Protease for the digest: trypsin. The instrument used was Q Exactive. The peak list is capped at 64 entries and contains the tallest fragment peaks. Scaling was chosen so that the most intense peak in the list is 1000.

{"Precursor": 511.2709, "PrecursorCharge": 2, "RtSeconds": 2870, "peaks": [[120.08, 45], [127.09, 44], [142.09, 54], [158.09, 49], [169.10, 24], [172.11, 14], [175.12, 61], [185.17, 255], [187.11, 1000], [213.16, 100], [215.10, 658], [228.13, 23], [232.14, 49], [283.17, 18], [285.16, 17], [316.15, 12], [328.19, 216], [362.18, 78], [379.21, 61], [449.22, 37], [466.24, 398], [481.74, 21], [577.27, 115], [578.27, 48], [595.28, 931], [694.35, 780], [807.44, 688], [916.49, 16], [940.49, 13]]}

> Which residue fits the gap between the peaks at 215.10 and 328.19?
The gap amounts to 113.09; the matching residue is leucine or isoleucine (L/I) at residue mass 113.08.

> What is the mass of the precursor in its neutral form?
1020.527 Da, the result of (m/z minus 1.00728) times 2.

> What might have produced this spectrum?
1) DVLVESFGR [0.99]

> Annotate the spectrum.
187.11 -> a2 | 595.28 -> y5 | 694.35 -> y6 | 807.44 -> y7 | 215.10 -> b2 | 466.24 -> y4 | 185.17 -> internal-VL-CO | 328.19 -> b3 | 577.27 -> y5-H2O | 213.16 -> internal-VL | 362.18 -> y3-NH3 | 379.21 -> y3 | 175.12 -> y1 | 158.09 -> y1-NH3 | 232.14 -> y2 | 120.08 -> imm. F | 449.22 -> y4-NH3 | 316.15 -> internal-VES

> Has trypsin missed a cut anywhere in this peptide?
No missed sites.

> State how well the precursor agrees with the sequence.
The computed m/z is 511.2693; the error is therefore +3.2 ppm.

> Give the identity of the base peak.
At m/z 187.11: a2, corresponding to the first 2 residues (DV), charge 1+, minus CO.